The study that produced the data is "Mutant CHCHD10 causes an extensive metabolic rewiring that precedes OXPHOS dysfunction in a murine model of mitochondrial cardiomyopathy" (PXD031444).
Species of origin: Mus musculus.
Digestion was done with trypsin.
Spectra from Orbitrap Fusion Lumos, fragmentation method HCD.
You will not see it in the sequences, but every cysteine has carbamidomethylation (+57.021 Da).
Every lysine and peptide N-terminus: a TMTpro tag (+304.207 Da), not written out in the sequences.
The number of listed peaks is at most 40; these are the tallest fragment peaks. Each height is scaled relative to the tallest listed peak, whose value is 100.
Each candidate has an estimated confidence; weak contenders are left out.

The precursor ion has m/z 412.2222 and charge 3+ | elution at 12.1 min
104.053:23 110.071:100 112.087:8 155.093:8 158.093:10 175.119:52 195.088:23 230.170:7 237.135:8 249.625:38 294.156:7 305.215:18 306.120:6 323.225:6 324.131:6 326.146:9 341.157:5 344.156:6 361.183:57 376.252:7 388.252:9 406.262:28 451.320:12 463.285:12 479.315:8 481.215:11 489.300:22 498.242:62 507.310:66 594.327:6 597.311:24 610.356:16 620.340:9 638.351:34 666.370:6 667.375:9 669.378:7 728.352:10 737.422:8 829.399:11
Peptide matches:
- TTMVHGER (0.99)
Chemical formula: C45[13C]7H88N14[15N]2O16S | Monoisotopic mass: 1233.6460 Da | Mass error: -1.0 ppm | Bond coverage: 6 of 7
Fragment annotation:
M immonium 104.053
H immonium 110.071
R-NH3 immonium 112.087
y1-NH3 158.093
y1 175.119
internal HG 195.088
internal VH 237.135
y4++ 249.625
internal VHG 294.156
tag ion 305.215
internal HGE-H2O 306.120
internal HGE 324.131
y3-NH3 344.156
y3 361.183
b1 406.262
a2 479.315
y4-NH3 481.215
b2-H2O 489.300
y4 498.242
b2 507.310
y5 597.311
a3 610.356
b3-H2O 620.340
b3 638.351
y6 728.352
b4 737.422
y7 829.399